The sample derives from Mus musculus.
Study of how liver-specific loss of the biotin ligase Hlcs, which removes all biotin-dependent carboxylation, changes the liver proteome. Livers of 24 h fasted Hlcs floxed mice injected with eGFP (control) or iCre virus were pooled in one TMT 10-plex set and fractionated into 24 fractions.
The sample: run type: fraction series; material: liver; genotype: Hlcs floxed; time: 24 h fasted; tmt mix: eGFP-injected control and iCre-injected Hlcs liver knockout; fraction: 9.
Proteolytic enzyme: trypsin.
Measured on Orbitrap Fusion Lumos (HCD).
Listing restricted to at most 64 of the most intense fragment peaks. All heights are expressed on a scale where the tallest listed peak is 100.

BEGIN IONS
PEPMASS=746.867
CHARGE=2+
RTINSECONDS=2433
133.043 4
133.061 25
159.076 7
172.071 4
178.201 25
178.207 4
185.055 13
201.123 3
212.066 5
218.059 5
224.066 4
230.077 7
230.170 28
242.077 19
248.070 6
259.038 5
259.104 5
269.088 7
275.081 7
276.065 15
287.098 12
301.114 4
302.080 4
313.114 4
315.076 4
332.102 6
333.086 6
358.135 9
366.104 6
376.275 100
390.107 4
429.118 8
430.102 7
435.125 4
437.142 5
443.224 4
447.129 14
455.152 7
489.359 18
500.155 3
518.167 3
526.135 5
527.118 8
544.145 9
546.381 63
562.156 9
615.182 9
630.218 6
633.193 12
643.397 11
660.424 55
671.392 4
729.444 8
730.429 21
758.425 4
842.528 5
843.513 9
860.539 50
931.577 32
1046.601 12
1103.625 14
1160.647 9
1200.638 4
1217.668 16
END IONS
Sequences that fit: {"DC(cam)GGGDALSNGIK(tmt)": 0.99}
Theoretical neutral mass: 1491.7190 Da
Observed mass: 1491.719 Da
Stretches of unproven order: D1-C2, L8-S9
Peak assignments:
376.28,y1 +K(tmt)
489.36,y2 +I
546.38,y3 +G
660.42,y4 +N
860.54,y6 +LS
931.58,y7 +A
1046.60,y8 +D
1103.63,y9 +G
1160.65,y10 +G
1217.67,y11 +G
276.07,b2 +DC(cam)
333.09,b3 +G
390.11,b4 +G
447.13,b5 +G
562.16,b6 +D
633.19,b7 +A
643.40,y4-NH3
729.44,y5-H2O
730.43,y5-NH3
842.53,y6-H2O
843.51,y6-NH3
1200.64,y11-NH3
315.08,b3-H2O
429.12,b5-H2O
544.15,b6-H2O
615.18,b7-H2O
248.07,a2
172.07,internal NG
201.12,internal LS
218.06,internal C(cam)G
230.08,internal GGD
259.10,internal SNG
275.08,internal C(cam)GG
287.10,internal GGGD
301.11,internal GGDA
332.10,internal C(cam)GGG
133.04,Imm-C(cam)
230.17,intact tag